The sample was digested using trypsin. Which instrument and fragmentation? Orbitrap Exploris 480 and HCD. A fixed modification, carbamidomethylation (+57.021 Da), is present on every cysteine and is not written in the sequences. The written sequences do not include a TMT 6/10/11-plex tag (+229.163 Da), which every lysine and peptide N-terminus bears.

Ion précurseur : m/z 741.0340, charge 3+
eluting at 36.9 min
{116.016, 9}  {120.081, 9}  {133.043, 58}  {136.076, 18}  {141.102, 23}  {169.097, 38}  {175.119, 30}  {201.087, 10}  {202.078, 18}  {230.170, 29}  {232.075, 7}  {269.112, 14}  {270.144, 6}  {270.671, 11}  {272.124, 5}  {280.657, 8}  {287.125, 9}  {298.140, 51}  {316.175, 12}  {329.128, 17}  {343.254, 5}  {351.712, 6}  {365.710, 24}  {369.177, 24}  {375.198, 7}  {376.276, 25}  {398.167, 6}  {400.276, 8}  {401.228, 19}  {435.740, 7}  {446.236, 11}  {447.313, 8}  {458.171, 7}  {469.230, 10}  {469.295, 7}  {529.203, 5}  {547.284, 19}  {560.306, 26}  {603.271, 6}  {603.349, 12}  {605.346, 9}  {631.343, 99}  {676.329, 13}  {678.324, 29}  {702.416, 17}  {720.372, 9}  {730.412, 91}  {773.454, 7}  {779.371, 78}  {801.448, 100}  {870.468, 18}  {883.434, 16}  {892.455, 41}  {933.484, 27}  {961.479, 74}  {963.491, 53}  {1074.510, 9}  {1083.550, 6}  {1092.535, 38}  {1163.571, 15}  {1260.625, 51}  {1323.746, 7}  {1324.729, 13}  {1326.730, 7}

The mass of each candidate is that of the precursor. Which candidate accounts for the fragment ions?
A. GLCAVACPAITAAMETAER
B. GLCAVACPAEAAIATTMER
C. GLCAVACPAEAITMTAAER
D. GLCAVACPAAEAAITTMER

C = GLCAVACPAEAITMTAAER.

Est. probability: 99%
Assigned peaks:
801.448 → b(6)
631.343 → b(4)
730.412 → b(5)
779.371 → y(7)
961.479 → b(7)
133.043 → C(cam) immonium
963.491 → y(9)
1260.625 → y(12)
298.140 → internal PAE
892.455 → y(8)
1092.535 → y(10)
169.097 → internal PA
175.119 → y(1)
678.324 → y(6)
230.170 → whole tag
933.484 → a(7)
560.306 → b(3)
369.177 → internal PAEA
141.102 → internal PA-CO
547.284 → y(5)
329.128 → internal ACP
702.416 → a(5)
1163.571 → y(11)
603.349 → a(4)
446.236 → y(4)
201.087 → internal AE
400.276 → b(2)
375.198 → y(3)
232.075 → internal CA
773.454 → a(6)
458.171 → internal CPAE
272.124 → internal AEA